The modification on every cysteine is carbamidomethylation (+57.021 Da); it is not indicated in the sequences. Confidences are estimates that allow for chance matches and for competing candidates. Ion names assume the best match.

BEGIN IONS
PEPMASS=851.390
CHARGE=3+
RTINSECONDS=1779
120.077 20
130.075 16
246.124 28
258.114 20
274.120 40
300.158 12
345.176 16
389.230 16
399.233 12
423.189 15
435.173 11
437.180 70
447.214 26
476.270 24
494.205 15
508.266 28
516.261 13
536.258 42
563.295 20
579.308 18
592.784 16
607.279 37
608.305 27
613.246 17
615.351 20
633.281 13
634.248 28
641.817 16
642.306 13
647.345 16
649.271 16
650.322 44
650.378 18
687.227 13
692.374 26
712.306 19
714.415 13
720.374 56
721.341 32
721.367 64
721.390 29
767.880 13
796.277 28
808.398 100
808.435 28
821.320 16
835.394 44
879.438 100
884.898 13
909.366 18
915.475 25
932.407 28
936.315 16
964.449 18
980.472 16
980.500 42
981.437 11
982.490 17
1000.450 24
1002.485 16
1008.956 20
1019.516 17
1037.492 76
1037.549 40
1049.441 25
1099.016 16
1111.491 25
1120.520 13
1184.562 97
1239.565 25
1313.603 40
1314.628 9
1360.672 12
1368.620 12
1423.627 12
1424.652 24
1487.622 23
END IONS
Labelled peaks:
m/z 476.270: y4
m/z 563.295: y5
m/z 721.367: y7
m/z 808.398: y8
m/z 879.438: y9
m/z 980.500: y10
m/z 1037.492: y11
m/z 1184.562: y12
m/z 592.784: y12 2+
m/z 1313.603: y13
m/z 721.341: y14 2+
m/z 1008.956: y19 2+
m/z 274.120: b2
m/z 437.180: b3
m/z 536.258: b4
m/z 607.279: b5
m/z 720.374: b6
m/z 835.394: b7
m/z 982.490: b8
m/z 1111.491: b9
m/z 1239.565: b10
m/z 1368.620: b11
m/z 1019.516: y11-H2O
m/z 1423.627: y14-H2O
m/z 1000.450: y19-NH3 2+
m/z 964.449: b8-H2O
m/z 246.124: a2
m/z 692.374: a6
m/z 494.205: internal-CYVA
Potential peptides:
* LCYVALDFEQEM[Oxidation]GTASASSSLEK	0.99
Elemental formula: C108H170N26O41S2
Monoisotopic mass: 2551.1458 Da
Backbone bonds with an ion: 17 of 22
Neutral mass: 2551.148 Da
Order not shown by the fragments: L1-C2, A17-S18, S20-K23

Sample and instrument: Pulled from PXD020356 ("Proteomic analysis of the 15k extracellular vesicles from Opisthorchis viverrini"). Origin (species): Opisthorchis viverrini. The study characterises the proteome of the larger extracellular vesicles (microvesicles pelleting at 15,000 g) released by the liver fluke Opisthorchis viverrini. Vesicles were split into surface-exposed peptides, luminal cargo and membrane-associated proteins, and each fraction was analysed by LC-MS/MS. The sample: material: extracellular vesicles pelleting at 15,000 g (microvesicles); extract: EV cargo (luminal) proteins. Cleaved with trypsin. Acquired on TripleTOF 6600.